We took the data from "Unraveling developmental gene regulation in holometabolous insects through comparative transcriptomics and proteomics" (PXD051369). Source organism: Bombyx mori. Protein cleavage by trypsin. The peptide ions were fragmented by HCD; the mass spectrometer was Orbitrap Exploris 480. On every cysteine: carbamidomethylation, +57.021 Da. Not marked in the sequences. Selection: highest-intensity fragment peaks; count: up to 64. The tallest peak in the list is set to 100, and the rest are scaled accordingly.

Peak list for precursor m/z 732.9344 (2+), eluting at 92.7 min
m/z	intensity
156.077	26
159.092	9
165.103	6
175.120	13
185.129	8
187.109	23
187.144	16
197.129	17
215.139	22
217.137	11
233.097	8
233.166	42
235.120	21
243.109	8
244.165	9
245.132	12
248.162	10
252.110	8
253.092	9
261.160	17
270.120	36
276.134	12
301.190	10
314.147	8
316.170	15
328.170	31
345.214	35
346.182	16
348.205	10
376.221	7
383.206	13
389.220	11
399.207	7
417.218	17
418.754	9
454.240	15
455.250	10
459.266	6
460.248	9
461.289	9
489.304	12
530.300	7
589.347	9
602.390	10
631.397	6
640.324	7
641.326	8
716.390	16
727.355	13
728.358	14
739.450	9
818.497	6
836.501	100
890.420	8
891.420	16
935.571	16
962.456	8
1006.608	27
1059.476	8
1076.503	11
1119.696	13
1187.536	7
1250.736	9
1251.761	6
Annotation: y2 (248.162) | y3 (376.221) | y4 (489.304) | y5 (602.390) | y6 (739.450) | y7 (836.501) | y7++ (418.754) | y8 (935.571) | y9 (1006.608) | y10 (1119.696) | y11 (1250.736) | b2 (215.139) | b3 (346.182) | b4 (459.266) | b5 (530.300) | y7-H2O (818.497) | b2-H2O (197.129) | b3-H2O (328.170) | a2 (187.144) | int MLA (316.170) | int PHL (348.205) | int TMLA (417.218) | int PHLI (461.289) | int PHLIQ (589.347)
Potential peptides:
  LTMLAVPHLIQTK (99%)
Mods: none
Formula: C67H117N17O17S
Monoisotopic mass: 1463.8534 Da
Mass error: +0.6 ppm
Intensity explained: 43%
Bonds covered: 10 of 12
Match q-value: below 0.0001
From protein: Ketoreductase domain-containing protein (101736202, A0A8R1WN93)
Organism: Bombyx mori
Measured neutral mass: 1463.854 Da
Order not fixed by the main ion series: L1-T2, T12-K13
Likely also present: LFQNAYSWAINH (2+, m/z 732.36): y1 (156.077) | b2 (261.160) | y2 (270.120) | y3 (383.206) | b3 (389.220) | y4 (454.240) | y5 (640.324) | y6 (727.355) | y7 (890.420)